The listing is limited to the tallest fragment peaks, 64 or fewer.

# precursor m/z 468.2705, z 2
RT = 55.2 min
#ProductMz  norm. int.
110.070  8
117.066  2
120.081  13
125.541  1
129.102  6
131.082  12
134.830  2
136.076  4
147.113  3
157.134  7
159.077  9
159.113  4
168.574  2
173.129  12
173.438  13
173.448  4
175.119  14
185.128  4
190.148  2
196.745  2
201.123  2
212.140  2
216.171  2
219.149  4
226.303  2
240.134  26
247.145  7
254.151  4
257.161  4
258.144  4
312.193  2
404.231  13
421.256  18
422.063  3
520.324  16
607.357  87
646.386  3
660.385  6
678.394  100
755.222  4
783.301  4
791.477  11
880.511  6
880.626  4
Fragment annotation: [(175.119, "y_1"), (421.256, "y_3"), (520.324, "y_4"), (607.357, "y_5"), (678.394, "y_6"), (791.477, "y_7"), (258.144, "b_3"), (257.161, "y_2-NH3"), (404.231, "y_3-NH3"), (660.385, "y_6-H2O"), (240.134, "b_3-H2O"), (117.066, "a_2"), (131.082, "internal AS-CO"), (157.134, "internal LA-CO"), (159.077, "internal AS"), (173.129, "internal SL-CO"), (185.128, "internal LA"), (201.123, "internal SL"), (219.149, "internal VF-CO"), (247.145, "internal VF"), (120.081, "immonium F")]
Possible sequences: {"GSLASVFVR": 0.99}
PTMs: none
Formula: C42H70N12O12
Calculated mass: 934.5236 Da
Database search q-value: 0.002
Species: Homo sapiens
Order taken from the database: G1-S2, F7-V8

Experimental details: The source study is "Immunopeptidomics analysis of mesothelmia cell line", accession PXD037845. Biological source: Homo sapiens. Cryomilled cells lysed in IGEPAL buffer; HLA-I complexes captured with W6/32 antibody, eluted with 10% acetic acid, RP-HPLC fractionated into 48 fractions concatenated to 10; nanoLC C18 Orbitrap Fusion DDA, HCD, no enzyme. There was no protease digestion in this experiment. Spectra were acquired on Orbitrap Fusion.